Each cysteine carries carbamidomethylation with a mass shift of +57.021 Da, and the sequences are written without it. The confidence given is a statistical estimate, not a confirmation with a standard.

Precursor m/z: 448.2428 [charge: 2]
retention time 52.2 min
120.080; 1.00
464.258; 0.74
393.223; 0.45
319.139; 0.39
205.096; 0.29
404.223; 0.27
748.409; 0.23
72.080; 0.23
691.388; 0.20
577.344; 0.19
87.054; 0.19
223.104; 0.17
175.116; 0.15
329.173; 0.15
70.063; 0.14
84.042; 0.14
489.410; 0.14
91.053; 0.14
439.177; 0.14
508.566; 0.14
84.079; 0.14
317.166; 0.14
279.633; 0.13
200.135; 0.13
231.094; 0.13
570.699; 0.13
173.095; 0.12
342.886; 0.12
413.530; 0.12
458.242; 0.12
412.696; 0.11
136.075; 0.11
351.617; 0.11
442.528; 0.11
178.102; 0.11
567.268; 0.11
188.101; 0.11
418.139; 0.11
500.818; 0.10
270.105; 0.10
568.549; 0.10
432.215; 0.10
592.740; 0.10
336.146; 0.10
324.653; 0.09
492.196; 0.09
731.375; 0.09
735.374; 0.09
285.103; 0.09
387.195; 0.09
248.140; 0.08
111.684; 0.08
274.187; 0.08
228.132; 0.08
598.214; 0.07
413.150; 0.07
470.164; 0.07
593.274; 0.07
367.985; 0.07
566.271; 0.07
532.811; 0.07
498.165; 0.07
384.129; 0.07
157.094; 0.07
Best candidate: FGNIAFAR 99%
Modified residues: none
Elemental formula: C42H62N12O10
Precursor mass error: -0.2 ppm
Intensity explained: 40%
Bond coverage: 6 of 7
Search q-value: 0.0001
Protein's organism: Haloferax mediterranei
Observed mass: 894.471 Da
Residues whose order the peaks leave open: F6-A7
Fragment ions:
175.116,y(1)
393.223,y(3)
464.258,y(4)
577.344,y(5)
691.388,y(6)
748.409,y(7)
205.096,b(2)
319.139,b(3)
731.375,y(7)-NH3
87.054,immonium N
120.080,immonium F

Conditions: Species of origin: Haloferax mediterranei ATCC 33500. The sample: strain: R-4 (ATCC 33500); material: membrane fraction (detergent micelles); genotype: wild type; treatment: anaerobic with 50 mM nitrate (denitrifying); time: 6 days anaerobic incubation; medium: 20% salt water with 0.5% yeast extract; extract: Triton X-100 solubilised membrane proteins; method: reversed-phase peptide LC, positive ESI QTOF, Auto MS/MS. Enzyme used for proteolysis: trypsin. Frag. method: CID.